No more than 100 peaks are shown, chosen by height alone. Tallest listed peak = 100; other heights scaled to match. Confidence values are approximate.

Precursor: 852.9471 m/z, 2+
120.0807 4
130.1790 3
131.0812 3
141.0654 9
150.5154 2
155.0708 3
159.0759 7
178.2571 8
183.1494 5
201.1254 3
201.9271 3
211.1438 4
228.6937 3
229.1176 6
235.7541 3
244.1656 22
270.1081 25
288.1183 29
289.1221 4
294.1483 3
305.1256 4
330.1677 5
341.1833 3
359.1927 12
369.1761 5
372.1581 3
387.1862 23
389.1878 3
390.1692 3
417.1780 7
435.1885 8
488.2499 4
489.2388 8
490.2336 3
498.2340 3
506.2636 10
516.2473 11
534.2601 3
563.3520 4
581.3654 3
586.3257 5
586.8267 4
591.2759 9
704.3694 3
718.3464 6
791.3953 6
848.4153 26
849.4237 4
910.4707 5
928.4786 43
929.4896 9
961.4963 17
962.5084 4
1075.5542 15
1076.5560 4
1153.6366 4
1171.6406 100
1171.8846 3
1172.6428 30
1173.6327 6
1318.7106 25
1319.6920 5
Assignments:
244.1656	y2
359.1927	y3
591.2759	y5
704.3694	y6
791.3953	y7
848.4153	y8
961.4963	y9
1171.6406	y11
586.3257	y11++
1318.7106	y12
159.0759	b2
288.1183	b3
387.1862	b4
534.2601	b5
341.1833	y3-H2O
1153.6366	y11-H2O
141.0654	b2-H2O
270.1081	b3-H2O
369.1761	b4-H2O
516.2473	b5-H2O
131.0812	a2
506.2636	a5
183.1494	internal-PI-CO
201.1254	internal-SL
211.1438	internal-PI
229.1176	internal-EV
330.1677	internal-TEV
389.1878	internal-GSLM
581.3654	internal-PILGSL
120.0807	F immonium
289.1221	b3 13C
586.8267	y11++ 13C
849.4237	y8 13C
1172.6428	y11 13C
Proposed peptides:
1) GTEVFPILGSLMTDPK, probability 0.98
Mods: none
Molecular formula: C77H125N17O24S
Theoretical neutral mass: 1703.8804 Da
Precursor error: -0.4 ppm
Intensity explained: 71%
Bond coverage: 11 of 15
Organism: Mus musculus

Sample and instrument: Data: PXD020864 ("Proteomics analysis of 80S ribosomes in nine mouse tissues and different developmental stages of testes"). Organism(s): Mus musculus. Sample details: material: liver; time: adult; extract: 80S ribosome (monosome) proteins. Digestion protease: trypsin. Measured on Orbitrap Fusion Lumos (HCD).